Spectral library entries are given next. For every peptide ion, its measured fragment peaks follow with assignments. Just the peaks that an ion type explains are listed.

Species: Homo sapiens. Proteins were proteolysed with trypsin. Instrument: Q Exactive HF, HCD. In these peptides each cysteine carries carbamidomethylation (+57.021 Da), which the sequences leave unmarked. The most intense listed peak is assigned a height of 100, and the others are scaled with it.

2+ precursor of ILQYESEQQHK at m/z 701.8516
501.2679   100% "b4-NH3"
1048.4658   55% "y8"
716.3583   47% "b6-H2O"
101.0713   46% "imm Q"
199.1807   44% "a2"
129.1025   38% "y1-H2O"
580.2584   37% "y9-NH3²⁺"
756.3608   30% "y6"
147.1131   28% "y1"
227.1775   27% "b2"
355.2334   25% "b3"
1159.5009   24% "y9-NH3"
579.7625   24% "y9-H2O²⁺"
885.4114   23% "y7"
1176.5170   22% "y9"
102.0553   21% "imm E"
326.1625   21% "y5-H2O²⁺"
284.1715   18% "y2"
130.0863   13% "y1-NH3"
136.0759   13% "imm Y"
Estimated confidence: very high, 99%